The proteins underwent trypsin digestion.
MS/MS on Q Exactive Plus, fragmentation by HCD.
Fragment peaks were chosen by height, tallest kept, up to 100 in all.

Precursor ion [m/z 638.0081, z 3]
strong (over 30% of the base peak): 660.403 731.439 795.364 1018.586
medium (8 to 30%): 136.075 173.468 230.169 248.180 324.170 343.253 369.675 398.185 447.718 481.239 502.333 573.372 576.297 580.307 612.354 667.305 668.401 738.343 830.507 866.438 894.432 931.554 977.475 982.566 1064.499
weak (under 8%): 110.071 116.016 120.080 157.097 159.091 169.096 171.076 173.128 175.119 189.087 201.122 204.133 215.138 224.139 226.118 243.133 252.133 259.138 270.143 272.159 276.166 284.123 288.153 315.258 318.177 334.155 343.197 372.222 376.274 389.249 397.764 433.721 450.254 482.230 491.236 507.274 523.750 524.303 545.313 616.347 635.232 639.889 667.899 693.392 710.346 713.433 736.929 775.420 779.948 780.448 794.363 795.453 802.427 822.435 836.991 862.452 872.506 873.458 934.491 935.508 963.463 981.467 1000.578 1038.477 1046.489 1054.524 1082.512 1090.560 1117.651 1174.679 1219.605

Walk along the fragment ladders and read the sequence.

Precursor record: m/z 638.0081 | charge 3+ | neutral mass 1911.002 Da.

The y ions, taken from the C-terminus, build up from water plus a proton (19.018):
y1 175.119: +156.101 = R
y2 276.166: +101.047 = T
y3 389.249: +113.083 = L/I
y4 502.333: +113.084 = L/I
y5 573.372: +71.039 = A
y6 660.403: +87.031 = S
y7 731.439: +71.036 = A
y8 830.507: +99.068 = V
y9 931.554: +101.047 = T
y10 1018.586: +87.032 = S
y11 1117.651: +99.065 = V
y12 1174.679: +57.028 = G
From the final y ion to the full peptide (MH+): 737.33 = an open gap

b fragments, read from the N-terminus, starting with one proton (1.007):
b2 450.254: +449.247 = a gap, perhaps G + Y, after taking off the terminal +229.16
b3 507.274: +57.020 = G
b4 667.305: +160.031 = C(+57.02)
b5 738.343: +71.038 = A
b6 795.364: +57.021 = G
b7 894.432: +99.068 = V
b8 981.467: +87.035 = S
b9 1082.512: +101.045 = T

From these steps alone: [gap 449.247]GC(+57.02)AGVSTVASALLTR. Read L as L or I.

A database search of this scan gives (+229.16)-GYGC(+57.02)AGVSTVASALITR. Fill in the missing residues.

449.247: (+229.16)-GY, 449.248 by calculation
Calculated mass 1911.009 Da; observed 1911.002 Da.

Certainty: 99%
Ion assignments: y1 175.119, y2 276.166, y3 389.249, y4 502.333, y5 573.372, y6 660.403, y7 731.439, y8 830.507, y9 931.554, y10 1018.586, y11 1117.651, y12 1174.679, b2 450.254, b3 507.274, b4 667.305, b5 738.343, b6 795.364, b7 894.432, b8 981.467, b9 1082.512, y2-17 259.138, y3-17 372.222, y7-18 713.433, y10-18 1000.578, b9-18 1064.499, a5 710.346, a7 866.438, int. GV 157.097, int. ST-18 171.076, int. TV-28 173.128, int. ST 189.087, int. TV 201.122, int. IT 215.138, int. VST-18 270.143, int. TVA 272.159, int. VST 288.153, int. ASAL 343.197, immonium Y 136.075, whole tag 230.169